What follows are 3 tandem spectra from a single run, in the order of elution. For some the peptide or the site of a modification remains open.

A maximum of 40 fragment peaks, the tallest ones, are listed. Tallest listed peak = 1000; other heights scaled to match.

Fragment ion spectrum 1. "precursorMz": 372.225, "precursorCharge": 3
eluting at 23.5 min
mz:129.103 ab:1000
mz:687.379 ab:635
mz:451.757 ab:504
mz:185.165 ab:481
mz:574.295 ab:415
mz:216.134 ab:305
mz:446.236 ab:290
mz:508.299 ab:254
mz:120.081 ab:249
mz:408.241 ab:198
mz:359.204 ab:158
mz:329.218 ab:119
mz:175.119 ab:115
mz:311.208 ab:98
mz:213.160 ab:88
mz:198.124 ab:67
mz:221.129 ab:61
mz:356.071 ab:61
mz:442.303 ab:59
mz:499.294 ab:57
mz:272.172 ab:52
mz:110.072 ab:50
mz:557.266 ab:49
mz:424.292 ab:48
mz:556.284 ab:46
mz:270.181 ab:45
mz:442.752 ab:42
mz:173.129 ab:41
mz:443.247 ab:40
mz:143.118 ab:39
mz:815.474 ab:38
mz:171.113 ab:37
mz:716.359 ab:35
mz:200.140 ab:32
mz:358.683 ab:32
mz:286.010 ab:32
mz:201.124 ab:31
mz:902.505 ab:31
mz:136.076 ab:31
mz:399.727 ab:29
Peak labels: 175.119: y1; 359.204: y3; 446.236: y4; 574.295: y5; 687.379: y6; 815.474: y7; 408.241: y7++; 902.505: y8; 451.757: y8++; 508.299: y9++; 213.160: b2; 556.284: y5-H2O; 557.266: y5-NH3; 399.727: y7-NH3++; 442.752: y8-H2O++; 443.247: y8-NH3++; 499.294: y9-H2O++; 185.165: a2; 173.129: internal-LS-CO; 198.124: internal-SK-H2O; 201.124: internal-LS; 216.134: internal-SK; 311.208: internal-LSK-H2O; 329.218: internal-LSK; 442.303: internal-LSKL
Candidate sequences:
#1 VLSKLQSPSR [0.99]
Explained intensity: 70%; Bond coverage: 8 of 9; Precursor neutral mass: 1113.653 Da

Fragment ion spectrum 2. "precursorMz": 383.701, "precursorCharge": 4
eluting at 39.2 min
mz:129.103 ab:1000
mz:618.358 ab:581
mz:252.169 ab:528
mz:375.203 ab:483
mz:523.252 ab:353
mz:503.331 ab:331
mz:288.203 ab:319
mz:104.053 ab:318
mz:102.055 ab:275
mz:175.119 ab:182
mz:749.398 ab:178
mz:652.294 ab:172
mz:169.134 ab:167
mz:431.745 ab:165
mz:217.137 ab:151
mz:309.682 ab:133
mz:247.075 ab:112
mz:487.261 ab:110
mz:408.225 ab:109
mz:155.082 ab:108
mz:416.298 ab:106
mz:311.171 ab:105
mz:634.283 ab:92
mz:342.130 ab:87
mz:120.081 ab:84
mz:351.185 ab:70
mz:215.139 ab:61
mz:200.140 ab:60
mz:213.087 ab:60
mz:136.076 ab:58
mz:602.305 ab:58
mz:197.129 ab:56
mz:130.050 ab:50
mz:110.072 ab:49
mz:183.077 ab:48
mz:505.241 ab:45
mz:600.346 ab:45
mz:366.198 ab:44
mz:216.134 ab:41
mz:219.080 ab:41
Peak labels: 175.119: y1; 288.203: y2; 416.298: y3; 503.331: y4; 252.169: y4++; 618.358: y5; 309.682: y5++; 749.398: y6; 375.203: y6++; 431.745: y7++; 602.305: y10++; 200.140: y3-NH3++; 600.346: y5-H2O; 366.198: y6-H2O++; 487.261: y8-H2O++; 183.077: b2-H2O; 311.171: b3-H2O; 408.225: b4-H2O; 523.252: b5-H2O; 652.294: b6-H2O; 102.055: a1; 213.087: internal-PD; 216.134: internal-SK; 219.080: internal-MD-CO; 247.075: internal-MD; 342.130: internal-PDE; 104.053: imm M
Candidate sequences:
#1 EAKPDELMDSKLR [0.75]
#2 EAKPEDLMDSKLR [0.20]
Another sequence also explains some of the peaks.
Precursor neutral mass: 1530.775 Da

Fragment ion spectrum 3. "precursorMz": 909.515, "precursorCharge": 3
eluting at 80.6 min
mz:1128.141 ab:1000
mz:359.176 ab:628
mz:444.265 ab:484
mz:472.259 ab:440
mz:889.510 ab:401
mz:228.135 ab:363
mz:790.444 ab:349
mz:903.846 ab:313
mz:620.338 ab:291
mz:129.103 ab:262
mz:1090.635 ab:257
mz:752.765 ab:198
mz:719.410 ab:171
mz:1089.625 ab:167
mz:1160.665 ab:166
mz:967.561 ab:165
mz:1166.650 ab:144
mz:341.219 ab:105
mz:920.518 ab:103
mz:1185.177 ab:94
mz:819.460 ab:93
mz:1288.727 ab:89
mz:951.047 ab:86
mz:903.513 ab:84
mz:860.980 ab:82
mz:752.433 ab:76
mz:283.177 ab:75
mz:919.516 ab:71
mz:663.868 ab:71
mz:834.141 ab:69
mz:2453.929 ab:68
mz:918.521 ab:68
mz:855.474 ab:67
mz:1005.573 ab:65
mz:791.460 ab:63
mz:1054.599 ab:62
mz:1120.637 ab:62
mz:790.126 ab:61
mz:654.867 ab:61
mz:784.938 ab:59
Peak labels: 620.338: y7; 719.410: y8; 790.444: y9; 889.510: y10; 1089.625: y12; 1160.665: y13; 1288.727: y14; 951.047: y20++; 1128.141: y23++; 228.135: b3; 359.176: b4; 472.259: b5; 819.460: b16++; 919.516: b18++; 129.103: y1-H2O; 860.980: b17-H2O++; 444.265: a5; 903.513: p-H2O+++; 903.846: p-NH3+++; 341.219: internal-VLQ
Candidate sequences:
#1 GGIMLPEKSQGKVLQATVVAVGSGSKGK [0.90]
Explained intensity: 75%; Bond coverage: 11 of 27; Precursor neutral mass: 2725.523 Da

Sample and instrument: Taxon: Homo sapiens. K562 nuclei, UV-crosslinked (0.4 J/cm2) or not; serial poly(A) capture, RNase digestion; trypsin; direct injection or SAX pH fractions (or SCX for nuclear/cytoplasmic proteomes); nanoLC C18 180 min, Q Exactive Plus, DDA top12. Sample conditions: strain: K562; material: cytoplasmic fraction; extract: total protein; method: nanoLC-MS/MS Q Exactive Plus, data-dependent; fraction: unfractionated. Protein cleavage by trypsin. The peptide ions were fragmented by HCD.